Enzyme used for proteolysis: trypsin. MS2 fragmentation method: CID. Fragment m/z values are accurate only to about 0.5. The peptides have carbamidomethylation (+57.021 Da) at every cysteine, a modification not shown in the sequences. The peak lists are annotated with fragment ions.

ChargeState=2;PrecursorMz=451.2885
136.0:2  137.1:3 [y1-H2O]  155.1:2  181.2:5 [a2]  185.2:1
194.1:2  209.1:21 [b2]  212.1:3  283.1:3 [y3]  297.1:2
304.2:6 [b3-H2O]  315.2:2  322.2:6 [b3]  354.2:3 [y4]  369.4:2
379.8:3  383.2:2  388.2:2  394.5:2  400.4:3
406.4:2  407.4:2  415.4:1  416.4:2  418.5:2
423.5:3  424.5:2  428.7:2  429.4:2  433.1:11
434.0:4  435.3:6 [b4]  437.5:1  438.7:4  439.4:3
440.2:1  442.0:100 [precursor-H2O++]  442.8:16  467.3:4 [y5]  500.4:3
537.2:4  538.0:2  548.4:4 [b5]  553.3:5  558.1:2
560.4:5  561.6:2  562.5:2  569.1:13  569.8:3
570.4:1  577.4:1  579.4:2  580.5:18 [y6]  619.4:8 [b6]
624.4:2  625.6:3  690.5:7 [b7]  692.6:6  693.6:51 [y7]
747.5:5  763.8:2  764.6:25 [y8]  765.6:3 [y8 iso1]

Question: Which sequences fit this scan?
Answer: HAIILAAGK[Label:13C(6)15N(2)] - confident, 99%

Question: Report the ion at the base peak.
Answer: At m/z 442.0 the ion is precursor-H2O++, which denotes the whole peptide after loss of water.